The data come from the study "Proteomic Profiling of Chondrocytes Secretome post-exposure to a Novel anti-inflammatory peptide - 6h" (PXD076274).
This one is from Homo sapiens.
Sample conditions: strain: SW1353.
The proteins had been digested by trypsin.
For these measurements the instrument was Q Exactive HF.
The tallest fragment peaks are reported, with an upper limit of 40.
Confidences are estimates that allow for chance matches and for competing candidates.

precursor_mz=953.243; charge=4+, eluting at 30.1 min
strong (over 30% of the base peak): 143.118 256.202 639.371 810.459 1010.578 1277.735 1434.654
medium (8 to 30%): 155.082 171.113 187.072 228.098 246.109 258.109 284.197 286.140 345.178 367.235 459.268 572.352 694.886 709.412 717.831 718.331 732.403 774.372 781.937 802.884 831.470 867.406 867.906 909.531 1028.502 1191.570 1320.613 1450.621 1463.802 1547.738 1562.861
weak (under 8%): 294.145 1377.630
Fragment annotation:
m/z 459.268: y4
m/z 572.352: y5
m/z 709.412: y6
m/z 810.459: y7
m/z 909.531: y8
m/z 1010.578: y9
m/z 1277.735: y12
m/z 639.371: y12^2
m/z 1463.802: y14
m/z 732.403: y14^2
m/z 1562.861: y15
m/z 781.937: y15^2
m/z 831.470: y16^2
m/z 171.113: b1
m/z 284.197: b2
m/z 1028.502: b8
m/z 1191.570: b9
m/z 1320.613: b10
m/z 1377.630: b11
m/z 1434.654: b12
m/z 717.831: b12^2
m/z 1547.738: b13
m/z 774.372: b13^2
m/z 802.884: b14^2
m/z 867.406: b15^2
m/z 694.886: y13-18^2
m/z 367.235: b3-18
m/z 143.118: a1
m/z 256.202: a2
m/z 155.082: int. PG
m/z 187.072: int. EG
m/z 228.098: int. SSA-18
m/z 246.109: int. SSA
m/z 258.109: int. GEA
m/z 286.140: int. VGE
m/z 345.178: int. AVSS
m/z 718.331: b12^2+i
m/z 867.906: b15^2+i
Best candidate: (cam)-ILTVEDHYYEGGIGEAVSSAVVGEPGITVTHLAVNR
Certainty: uncertain